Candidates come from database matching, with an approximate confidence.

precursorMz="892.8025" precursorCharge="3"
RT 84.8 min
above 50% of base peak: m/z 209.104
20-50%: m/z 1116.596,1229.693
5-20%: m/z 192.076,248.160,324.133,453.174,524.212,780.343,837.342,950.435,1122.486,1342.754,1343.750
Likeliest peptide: AHDEANAAGIGDLVLINETRPLSATK
Confidence: 0.90
PTMs: none
Theoretical neutral mass: 2675.3879 Da
Share of listed intensity explained: 91%
Cleavages seen: 11 of 25
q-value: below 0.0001
Observed mass: 2675.386 Da
Identified fragments:
248.160,y2 +TK
1116.596,y10
1229.693,y11 +I
1342.754,y12 +L
209.104,b2 +AH
324.133,b3 +D
453.174,b4 +E
524.212,b5 +A
837.342,b9
950.435,b10 +I
1122.486,b12 +GD
1343.750,y12 iso1

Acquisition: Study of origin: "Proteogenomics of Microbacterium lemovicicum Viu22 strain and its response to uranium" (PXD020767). The sample was sourced from Microbacterium sp. LEw-1055. The sample: strain: Viu22. Proteins were digested with trypsin. Spectrometer: Q Exactive HF.